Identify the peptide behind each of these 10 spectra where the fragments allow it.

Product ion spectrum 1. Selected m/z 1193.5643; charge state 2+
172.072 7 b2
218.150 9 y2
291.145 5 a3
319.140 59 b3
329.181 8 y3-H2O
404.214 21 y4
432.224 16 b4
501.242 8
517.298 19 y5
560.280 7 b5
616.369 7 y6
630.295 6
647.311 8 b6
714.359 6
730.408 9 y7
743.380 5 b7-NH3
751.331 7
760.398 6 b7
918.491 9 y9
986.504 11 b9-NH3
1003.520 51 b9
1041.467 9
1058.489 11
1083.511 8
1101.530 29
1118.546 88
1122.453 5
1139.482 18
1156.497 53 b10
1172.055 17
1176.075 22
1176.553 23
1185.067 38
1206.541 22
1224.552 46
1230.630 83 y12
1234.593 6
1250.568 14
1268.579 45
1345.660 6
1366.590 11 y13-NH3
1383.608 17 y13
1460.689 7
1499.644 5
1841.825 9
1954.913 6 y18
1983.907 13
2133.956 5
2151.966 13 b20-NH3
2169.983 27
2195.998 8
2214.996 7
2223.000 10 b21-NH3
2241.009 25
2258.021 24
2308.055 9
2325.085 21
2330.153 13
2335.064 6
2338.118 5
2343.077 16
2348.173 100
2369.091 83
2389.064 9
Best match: NGFIQSLKDDPSQSTNVLGEAK and a calcium ion in place of two protons (+37.947 Da), position not fixed by the fragments [probable, 90%]

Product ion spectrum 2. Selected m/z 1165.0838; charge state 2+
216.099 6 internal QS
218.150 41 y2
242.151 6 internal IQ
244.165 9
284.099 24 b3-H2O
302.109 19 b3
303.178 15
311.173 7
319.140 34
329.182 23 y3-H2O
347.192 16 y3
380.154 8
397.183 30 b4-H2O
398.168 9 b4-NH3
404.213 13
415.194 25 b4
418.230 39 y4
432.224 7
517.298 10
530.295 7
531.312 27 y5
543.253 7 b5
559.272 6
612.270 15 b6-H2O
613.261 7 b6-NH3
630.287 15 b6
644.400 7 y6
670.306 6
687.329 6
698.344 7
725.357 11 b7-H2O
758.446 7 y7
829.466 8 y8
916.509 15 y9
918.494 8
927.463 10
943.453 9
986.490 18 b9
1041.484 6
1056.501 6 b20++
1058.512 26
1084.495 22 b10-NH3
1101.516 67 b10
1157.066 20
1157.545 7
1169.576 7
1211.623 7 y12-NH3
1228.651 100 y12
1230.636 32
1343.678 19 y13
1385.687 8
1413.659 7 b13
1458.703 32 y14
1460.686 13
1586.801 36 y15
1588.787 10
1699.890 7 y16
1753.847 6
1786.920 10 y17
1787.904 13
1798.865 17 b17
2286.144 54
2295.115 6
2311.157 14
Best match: N[Ammonia-loss]GFIQSLKDDPSQSANLLAEAK [possible, 45%]; alternatively NGFIQ[Ammonia-loss]SLKDDPSQSANLLAEAK [possible, 40%]
Positional isomers that this scan does not fully resolve.

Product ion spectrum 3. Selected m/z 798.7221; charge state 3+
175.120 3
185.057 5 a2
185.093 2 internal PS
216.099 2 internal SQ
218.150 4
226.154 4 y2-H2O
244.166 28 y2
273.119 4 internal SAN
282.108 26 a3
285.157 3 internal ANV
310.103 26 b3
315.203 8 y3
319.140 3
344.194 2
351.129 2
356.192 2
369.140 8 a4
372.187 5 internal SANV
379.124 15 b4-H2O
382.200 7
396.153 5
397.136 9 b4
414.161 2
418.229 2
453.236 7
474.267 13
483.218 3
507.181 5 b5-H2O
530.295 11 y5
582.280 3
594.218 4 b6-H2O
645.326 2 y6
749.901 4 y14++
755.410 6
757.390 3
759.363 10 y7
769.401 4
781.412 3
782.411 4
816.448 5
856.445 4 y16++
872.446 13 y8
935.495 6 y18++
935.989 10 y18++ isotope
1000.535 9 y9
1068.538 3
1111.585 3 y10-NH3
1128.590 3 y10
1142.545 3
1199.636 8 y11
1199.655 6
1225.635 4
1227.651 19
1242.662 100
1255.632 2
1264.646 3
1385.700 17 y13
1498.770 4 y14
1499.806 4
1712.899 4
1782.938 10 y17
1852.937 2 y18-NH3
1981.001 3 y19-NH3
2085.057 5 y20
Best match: D[Dehydrated]DPSQSANVLGEAQKLNDSQAPK [possible, 40%]; alternatively DD[Dehydrated]PSQSANVLGEAQKLNDSQAPK [possible, 40%]; alternatively DDPS[Dehydrated]QSANVLGEAQKLNDSQAPK [unlikely, 5%]
Positional isomers that this scan does not fully resolve.

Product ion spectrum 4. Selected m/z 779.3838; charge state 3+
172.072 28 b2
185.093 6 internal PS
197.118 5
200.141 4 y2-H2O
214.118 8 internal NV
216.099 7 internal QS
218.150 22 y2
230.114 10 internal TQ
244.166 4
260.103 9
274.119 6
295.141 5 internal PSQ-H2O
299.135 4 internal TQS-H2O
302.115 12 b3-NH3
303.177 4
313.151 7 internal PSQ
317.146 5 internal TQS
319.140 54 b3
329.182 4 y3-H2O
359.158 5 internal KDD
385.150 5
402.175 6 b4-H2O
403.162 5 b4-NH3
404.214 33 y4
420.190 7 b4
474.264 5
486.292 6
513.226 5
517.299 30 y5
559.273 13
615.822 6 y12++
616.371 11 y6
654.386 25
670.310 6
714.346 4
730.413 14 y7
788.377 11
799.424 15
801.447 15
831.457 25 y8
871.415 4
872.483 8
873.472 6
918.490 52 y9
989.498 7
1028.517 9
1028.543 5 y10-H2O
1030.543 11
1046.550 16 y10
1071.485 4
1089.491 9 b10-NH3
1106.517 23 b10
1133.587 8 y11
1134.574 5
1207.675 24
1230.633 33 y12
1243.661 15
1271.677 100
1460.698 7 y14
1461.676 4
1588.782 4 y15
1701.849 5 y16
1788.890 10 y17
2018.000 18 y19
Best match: NGFTQSLKDDPSQSTNVLGEAK [likely, 75%]

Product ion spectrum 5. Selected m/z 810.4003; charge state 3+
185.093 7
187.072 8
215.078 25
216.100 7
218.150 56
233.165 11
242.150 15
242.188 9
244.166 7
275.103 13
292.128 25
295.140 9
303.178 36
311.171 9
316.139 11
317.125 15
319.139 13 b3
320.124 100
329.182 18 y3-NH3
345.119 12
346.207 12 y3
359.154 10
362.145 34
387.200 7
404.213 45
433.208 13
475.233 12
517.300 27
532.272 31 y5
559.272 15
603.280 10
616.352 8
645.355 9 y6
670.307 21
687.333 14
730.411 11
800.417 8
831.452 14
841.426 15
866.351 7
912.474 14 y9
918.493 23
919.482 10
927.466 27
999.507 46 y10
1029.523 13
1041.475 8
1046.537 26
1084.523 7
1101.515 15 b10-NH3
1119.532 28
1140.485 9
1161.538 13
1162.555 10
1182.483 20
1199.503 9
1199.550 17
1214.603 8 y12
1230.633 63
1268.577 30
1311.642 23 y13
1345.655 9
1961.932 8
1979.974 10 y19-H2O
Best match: NGFIQSLKDDPSQSAN[Ammonia-loss]VLGEAQK [possible, 40%]

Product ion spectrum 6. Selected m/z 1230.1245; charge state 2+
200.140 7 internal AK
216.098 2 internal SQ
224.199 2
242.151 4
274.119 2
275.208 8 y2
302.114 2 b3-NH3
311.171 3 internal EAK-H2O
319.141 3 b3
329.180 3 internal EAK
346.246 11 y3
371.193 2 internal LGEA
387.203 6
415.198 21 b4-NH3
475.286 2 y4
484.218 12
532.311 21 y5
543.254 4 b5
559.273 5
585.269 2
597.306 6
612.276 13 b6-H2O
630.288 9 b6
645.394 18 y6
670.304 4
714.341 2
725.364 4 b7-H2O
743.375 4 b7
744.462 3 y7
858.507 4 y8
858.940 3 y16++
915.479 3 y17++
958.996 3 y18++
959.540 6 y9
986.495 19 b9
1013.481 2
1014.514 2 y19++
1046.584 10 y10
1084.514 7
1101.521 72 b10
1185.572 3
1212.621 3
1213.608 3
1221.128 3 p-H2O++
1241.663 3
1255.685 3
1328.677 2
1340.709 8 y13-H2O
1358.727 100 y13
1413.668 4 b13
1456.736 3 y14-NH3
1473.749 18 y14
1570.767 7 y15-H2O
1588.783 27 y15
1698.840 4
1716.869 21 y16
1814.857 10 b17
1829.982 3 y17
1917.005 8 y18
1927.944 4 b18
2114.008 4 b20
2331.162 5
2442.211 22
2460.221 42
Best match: NGFIQ[Ammonia-loss]SLKDDPSQSTNVLGEAKK [possible, 60%]; alternatively N[Ammonia-loss]GFIQSLKDDPSQSTNVLGEAKK [unlikely, 15%]
Positional isomers that this scan does not fully resolve.

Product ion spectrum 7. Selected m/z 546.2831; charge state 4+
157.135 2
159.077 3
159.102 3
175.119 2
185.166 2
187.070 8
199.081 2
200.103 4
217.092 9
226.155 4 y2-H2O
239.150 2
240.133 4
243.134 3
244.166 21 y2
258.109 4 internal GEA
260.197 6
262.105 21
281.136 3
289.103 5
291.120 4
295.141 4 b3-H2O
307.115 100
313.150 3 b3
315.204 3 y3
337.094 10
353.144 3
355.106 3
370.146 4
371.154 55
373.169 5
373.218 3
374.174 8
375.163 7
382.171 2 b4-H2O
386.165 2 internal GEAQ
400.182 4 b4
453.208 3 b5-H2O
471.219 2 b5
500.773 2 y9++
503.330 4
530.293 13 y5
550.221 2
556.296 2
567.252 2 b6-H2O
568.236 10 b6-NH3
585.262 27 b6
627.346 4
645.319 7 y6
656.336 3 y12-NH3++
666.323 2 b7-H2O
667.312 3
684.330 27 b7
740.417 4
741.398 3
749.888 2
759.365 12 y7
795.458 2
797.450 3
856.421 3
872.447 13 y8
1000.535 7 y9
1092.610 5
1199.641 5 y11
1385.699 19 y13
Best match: PSQSANVLGEAQKLNDSQAPK [confident, 99%]
Theoretical neutral mass: 2181.1026 Da
Intensity explained: 39%
Cleavage: one end was not made by the enzyme

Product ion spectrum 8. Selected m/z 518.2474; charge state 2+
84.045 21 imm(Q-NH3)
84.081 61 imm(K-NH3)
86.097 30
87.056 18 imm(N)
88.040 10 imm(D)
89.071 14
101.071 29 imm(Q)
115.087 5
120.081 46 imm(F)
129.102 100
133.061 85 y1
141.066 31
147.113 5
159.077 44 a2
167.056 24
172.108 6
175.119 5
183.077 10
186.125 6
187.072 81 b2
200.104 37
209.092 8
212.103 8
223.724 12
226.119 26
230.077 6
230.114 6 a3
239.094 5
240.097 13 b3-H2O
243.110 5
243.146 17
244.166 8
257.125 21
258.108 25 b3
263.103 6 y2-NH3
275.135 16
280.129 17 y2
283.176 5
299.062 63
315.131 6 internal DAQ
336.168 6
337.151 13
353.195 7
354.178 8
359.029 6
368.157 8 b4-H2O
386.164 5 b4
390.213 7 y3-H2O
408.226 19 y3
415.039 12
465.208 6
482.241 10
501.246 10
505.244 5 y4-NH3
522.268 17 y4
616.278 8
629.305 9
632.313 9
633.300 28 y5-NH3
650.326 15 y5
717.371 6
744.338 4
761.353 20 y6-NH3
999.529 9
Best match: ADAQQNKFN [confident, 99%]
Theoretical neutral mass: 1034.4781 Da
Intensity explained: 50%
Cleavage: one end was not made by the enzyme

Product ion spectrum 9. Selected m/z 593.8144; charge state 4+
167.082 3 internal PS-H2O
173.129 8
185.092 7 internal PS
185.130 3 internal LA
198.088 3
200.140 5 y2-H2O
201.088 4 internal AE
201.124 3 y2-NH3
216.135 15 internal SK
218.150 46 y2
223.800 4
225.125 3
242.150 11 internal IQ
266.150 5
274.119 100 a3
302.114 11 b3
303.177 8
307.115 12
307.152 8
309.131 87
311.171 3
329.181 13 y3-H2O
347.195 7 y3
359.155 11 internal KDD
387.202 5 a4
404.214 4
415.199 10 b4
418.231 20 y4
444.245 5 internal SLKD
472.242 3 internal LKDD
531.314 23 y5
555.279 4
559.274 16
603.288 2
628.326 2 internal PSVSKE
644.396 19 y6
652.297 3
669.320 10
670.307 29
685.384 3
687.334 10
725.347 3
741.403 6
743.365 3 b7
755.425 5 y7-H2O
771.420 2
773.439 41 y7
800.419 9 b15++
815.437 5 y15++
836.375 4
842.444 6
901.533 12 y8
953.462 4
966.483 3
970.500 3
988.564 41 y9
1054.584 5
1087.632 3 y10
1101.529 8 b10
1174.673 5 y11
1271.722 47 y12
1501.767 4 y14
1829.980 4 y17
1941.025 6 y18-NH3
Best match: N[Ammonia-loss]GFIQSLKDDPSVSKEILAEAK [likely, 70%]

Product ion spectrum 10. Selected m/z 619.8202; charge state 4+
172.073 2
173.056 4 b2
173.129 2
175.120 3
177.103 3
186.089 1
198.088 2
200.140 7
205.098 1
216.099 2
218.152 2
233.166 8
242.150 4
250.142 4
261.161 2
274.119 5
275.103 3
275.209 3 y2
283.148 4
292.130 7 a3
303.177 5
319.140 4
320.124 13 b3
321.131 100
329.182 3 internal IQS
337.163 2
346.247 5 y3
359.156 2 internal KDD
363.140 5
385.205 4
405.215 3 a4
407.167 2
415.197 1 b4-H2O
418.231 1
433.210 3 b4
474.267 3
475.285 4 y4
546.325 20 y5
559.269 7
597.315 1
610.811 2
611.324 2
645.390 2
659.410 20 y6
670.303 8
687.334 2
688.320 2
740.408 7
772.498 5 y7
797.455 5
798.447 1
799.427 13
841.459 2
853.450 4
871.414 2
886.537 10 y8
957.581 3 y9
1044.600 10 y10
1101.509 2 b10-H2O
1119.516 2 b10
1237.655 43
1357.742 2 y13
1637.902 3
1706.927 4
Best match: N[Deamidated]GFIQSLKDDPSQ[Deamidated]SANLLAEAKK [likely, 80%]; alternatively N[Deamidated]GFIQSLKDDPSQSANLLAEAKK as its M+1 isotope [unlikely, 10%]
The extra dalton could be deamidation or an isotope peak.

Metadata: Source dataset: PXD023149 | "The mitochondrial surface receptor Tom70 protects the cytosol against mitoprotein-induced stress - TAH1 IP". Sample species: Saccharomyces cerevisiae. Proteolysis was carried out with trypsin. Acquired on Q Exactive HF. These are deconvoluted peaks, so an ion of higher charge, the precursor included, can appear at its 1+ m/z.